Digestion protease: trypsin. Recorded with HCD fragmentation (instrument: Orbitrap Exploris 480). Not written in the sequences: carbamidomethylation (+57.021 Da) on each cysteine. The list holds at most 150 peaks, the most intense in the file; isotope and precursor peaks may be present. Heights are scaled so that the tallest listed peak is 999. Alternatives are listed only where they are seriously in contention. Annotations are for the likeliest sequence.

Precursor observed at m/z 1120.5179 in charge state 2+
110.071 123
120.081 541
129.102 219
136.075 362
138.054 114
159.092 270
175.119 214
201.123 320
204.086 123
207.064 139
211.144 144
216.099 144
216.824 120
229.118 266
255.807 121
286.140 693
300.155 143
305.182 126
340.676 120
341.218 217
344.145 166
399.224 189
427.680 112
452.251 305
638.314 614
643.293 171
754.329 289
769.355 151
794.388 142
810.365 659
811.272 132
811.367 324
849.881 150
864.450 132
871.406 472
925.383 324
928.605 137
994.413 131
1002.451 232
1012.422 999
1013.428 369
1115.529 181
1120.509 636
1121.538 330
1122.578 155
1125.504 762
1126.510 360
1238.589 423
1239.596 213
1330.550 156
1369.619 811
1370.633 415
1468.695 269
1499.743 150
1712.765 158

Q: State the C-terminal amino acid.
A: The residue is lysine (K).

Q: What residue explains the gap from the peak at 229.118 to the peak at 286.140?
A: The interval measures 57.022 and matches glycine (G), residue mass 57.021.

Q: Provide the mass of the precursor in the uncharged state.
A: Result 2239.021 Da; calc: (m/z − 1.00728) × 2.

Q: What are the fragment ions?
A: immonium F 120.081 | y1-H2O 129.102 | a2 201.123 | b2 229.118 | b3 286.140 | int GIE 300.155 | y3 305.182 | int DEV 344.145 | b4 399.224 | y4 452.251 | y6 638.314 | b6 643.293 | b7-H2O 754.329 | y8 810.365 | y8 isotope 811.367 | b8 871.406 | y9 925.383 | y10-H2O 994.413 | b9 1002.451 | y10 1012.422 | y10 isotope 1013.428 | b10 1115.529 | p++ 1120.509 | y11 1125.504 | y11 isotope 1126.510 | y12 1238.589 | y12 isotope 1239.596 | y13 1369.619 | y13 isotope 1370.633 | y14 1468.695 | y16 1712.765

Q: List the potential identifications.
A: DLGIEDEVMLLSDGN[Deamidated]GEFTGK (0.98)

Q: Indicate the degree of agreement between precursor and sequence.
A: Theoretical m/z 1120.5174; mass error +0.5 ppm.

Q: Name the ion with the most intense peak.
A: m/z 1012.422 is y10: the last 10 residues (SDGNGEFTGK), charge 1+.

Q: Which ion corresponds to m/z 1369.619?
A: The peak at m/z 1369.619 comes from y13, that is, the last 13 residues (MLLSDGNGEFTGK), charge 1+.

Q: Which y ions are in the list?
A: y3, y4, y6, y8, y9, y10, y11, y12, y13, y14 and y16.